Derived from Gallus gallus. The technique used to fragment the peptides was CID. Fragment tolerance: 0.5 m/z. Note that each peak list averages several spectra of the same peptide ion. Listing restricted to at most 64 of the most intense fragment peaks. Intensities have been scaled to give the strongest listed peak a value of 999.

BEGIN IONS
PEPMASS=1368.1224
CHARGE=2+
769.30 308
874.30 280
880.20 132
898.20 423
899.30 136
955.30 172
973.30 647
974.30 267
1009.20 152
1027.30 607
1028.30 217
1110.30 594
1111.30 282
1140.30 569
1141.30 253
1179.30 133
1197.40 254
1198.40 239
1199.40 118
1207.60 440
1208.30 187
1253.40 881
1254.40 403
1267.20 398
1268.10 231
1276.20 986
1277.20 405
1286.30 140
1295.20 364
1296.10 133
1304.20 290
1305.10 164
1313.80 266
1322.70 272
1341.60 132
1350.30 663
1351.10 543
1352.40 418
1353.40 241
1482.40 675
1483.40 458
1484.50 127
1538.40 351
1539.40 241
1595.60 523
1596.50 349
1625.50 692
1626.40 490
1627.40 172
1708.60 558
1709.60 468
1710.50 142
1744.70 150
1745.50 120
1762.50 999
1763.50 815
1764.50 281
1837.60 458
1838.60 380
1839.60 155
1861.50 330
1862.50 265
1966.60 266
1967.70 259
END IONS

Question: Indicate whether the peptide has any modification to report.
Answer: Yes, modified as follows: carbamidomethylation on C5, carbamidomethylation on C19 and carbamidomethylation on C23.

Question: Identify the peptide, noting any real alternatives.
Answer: LAHSC[Carbamidomethyl]SAFVHSWVLLEETC[Carbamidomethyl]SGGC[Carbamidomethyl]K [confident]

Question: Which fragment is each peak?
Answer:
- 874.30: b8
- 880.20: y8-H2O
- 898.20: y8
- 899.30: y8 isotope
- 955.30: b9-H2O
- 973.30: b9
- 974.30: b9 isotope
- 1009.20: y9-H2O
- 1027.30: y9
- 1028.30: y9 isotope
- 1110.30: b10
- 1111.30: b10 isotope
- 1140.30: y10
- 1141.30: y10 isotope
- 1179.30: b11-H2O
- 1197.40: b11
- 1198.40: b11 isotope
- 1207.60: y21(2+)
- 1253.40: y11
- 1254.40: y11 isotope
- 1276.20: y22(2+)
- 1352.40: y12
- 1353.40: y12 isotope
- 1482.40: b13
- 1483.40: b13 isotope
- 1538.40: y13
- 1539.40: y13 isotope
- 1595.60: b14
- 1596.50: b14 isotope
- 1625.50: y14
- 1626.40: y14 isotope
- 1708.60: b15
- 1709.60: b15 isotope
- 1762.50: y15
- 1763.50: y15 isotope
- 1837.60: b16
- 1838.60: b16 isotope
- 1861.50: y16
- 1862.50: y16 isotope
- 1966.60: b17
- 1967.70: b17 isotope

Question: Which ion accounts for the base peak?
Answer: The signal at m/z 1762.50 is annotated y15: the last 15 residues (HSWVLLEETCSGGCK), charge 1+.

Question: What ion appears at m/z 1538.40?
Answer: Identity of m/z 1538.40: y13 - the last 13 residues (WVLLEETCSGGCK), charge 1+.